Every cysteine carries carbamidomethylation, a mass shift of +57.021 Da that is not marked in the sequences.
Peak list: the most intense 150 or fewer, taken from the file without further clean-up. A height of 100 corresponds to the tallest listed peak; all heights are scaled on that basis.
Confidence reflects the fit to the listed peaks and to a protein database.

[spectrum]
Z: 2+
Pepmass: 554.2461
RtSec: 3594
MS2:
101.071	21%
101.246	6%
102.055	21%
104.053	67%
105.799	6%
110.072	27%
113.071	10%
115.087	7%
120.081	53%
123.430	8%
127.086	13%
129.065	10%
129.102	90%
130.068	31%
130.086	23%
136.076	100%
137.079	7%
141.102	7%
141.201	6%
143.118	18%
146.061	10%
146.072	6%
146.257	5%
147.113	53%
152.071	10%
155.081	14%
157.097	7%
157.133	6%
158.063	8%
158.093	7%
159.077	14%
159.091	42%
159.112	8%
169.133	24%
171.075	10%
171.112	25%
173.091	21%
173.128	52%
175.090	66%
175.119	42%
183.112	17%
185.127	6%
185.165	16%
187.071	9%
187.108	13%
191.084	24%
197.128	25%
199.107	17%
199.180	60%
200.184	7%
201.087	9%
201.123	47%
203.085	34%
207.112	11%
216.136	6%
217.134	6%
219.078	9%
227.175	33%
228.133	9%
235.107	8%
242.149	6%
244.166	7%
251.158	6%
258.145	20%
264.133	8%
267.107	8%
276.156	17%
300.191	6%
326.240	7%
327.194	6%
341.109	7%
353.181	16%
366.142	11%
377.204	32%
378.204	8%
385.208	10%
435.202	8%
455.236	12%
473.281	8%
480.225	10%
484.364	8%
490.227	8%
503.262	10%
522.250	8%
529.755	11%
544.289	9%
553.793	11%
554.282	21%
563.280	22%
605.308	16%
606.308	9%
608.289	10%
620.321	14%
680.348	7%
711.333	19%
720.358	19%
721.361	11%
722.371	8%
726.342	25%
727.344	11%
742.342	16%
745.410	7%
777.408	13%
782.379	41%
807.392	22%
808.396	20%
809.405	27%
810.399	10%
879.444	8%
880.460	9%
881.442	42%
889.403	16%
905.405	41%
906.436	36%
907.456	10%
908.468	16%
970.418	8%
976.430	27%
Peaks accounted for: [(147.113, "y1"), (276.156, "y2"), (377.204, "y3"), (563.280, "y4"), (726.342, "y5"), (889.403, "y6"), (219.078, "b2"), (129.102, "y1-H2O"), (130.086, "y1-NH3"), (258.145, "y2-H2O"), (155.081, "b2-CH4SO"), (191.084, "a2"), (102.055, "imm E"), (104.053, "imm M"), (136.076, "imm Y"), (159.091, "imm W"), (137.079, "imm Y M+1"), (378.204, "y3 M+1"), (727.344, "y5 M+1")]
Ranked matches:
1. M(ox)AYYWTEK (0.99)
Modifications: oxidation on M1
Mass error: +3.0 ppm
Order not fixed by the main ion series: M1-A2

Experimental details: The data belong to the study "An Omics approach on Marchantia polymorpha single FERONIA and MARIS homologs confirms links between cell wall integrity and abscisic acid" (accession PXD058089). Taxonomy: Marchantia polymorpha. The proteins were cleaved with trypsin. Instrument: Q Exactive Plus; fragmentation: HCD.